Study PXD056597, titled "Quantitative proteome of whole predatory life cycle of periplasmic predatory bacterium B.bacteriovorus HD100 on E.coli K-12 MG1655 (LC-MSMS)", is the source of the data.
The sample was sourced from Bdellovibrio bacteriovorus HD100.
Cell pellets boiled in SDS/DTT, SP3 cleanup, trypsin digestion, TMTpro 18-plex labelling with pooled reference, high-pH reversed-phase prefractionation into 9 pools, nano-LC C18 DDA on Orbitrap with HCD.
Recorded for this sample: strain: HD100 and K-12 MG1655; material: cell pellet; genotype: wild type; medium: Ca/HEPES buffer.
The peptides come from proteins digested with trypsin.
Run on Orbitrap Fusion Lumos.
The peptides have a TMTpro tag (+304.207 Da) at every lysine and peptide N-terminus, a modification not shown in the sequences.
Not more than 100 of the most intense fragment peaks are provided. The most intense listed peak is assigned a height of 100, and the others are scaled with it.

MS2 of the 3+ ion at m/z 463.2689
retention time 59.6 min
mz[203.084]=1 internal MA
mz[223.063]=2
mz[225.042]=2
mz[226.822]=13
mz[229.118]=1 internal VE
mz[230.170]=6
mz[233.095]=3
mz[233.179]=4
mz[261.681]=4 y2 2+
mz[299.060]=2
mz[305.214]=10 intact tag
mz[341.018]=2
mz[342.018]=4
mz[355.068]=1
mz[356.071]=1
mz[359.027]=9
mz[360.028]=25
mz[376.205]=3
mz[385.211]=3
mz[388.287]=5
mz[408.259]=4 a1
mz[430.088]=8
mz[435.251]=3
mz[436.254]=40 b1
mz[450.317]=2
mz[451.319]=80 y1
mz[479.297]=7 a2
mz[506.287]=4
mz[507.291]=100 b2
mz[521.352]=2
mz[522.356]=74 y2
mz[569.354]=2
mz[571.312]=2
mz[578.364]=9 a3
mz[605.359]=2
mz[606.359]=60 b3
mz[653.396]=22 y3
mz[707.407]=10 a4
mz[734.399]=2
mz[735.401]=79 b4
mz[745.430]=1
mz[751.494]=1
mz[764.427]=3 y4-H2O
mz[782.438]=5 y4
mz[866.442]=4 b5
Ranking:
1) MAVEMAK | 98%
PTMs: only the fixed ones; Molecular formula: C48[13C]14H108N10[15N]4O16S2; Theoretical neutral mass: 1386.7860 Da; Error: -0.8 ppm; Bonds covered: 6 of 6; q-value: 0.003; Taxon: Bdellovibrio bacteriovorus; Residues whose order the peaks leave open: none